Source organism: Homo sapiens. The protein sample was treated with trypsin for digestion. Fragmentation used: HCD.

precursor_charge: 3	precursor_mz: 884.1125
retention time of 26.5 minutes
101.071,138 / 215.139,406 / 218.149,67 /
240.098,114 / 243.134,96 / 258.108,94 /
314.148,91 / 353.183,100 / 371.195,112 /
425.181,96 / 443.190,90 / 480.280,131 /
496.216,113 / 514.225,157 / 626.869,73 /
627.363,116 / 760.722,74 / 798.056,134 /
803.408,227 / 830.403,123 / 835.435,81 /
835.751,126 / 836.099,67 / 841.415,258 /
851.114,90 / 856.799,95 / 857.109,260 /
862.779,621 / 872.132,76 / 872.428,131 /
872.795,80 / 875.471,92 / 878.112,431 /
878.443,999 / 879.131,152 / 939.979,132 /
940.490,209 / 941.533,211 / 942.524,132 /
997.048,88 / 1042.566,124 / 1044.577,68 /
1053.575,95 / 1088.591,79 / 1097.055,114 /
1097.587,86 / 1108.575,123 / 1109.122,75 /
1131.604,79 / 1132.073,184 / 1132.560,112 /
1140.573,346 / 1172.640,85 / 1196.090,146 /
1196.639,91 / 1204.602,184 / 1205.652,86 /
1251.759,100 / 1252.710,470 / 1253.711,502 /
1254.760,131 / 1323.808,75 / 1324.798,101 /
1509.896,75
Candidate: EIQSSNLETAM[Oxidation]SVIGDRRSREQK
Confidence: highly likely
Runners-up: n/a
Modified residues: oxidation on M11
Chemical formula: C106H184N36O41S
Intensity explained: 48%
Cleavages seen: 6 of 22
Protein: Huntingtin-interacting protein K (HYPK, Q9NX55)
Position in protein: 46-68
Observed mass: 2649.316 Da
Order not fixed by the main ion series: E1-I2, S5-L7, E8-I14, G15-D16, R17-K23
Matched peaks: imm(Q) 101.071; a2 215.139; b2 243.134; b3-H2O 353.183; b3 371.195; y7++ 480.280; y20+++ 760.722; y21+++ 803.408; parent-CH4SO+++ 862.779; parent-H2O+++ 878.112; parent-NH3+++ 878.443; y16++ 939.979; y7-H2O 941.533; y7-NH3 942.524; y19++ 1097.055; y20-CH4SO++ 1108.575; y9 1131.604; y20-NH3++ 1132.073; y20++ 1140.573; y21-NH3++ 1196.090; y21++ 1204.602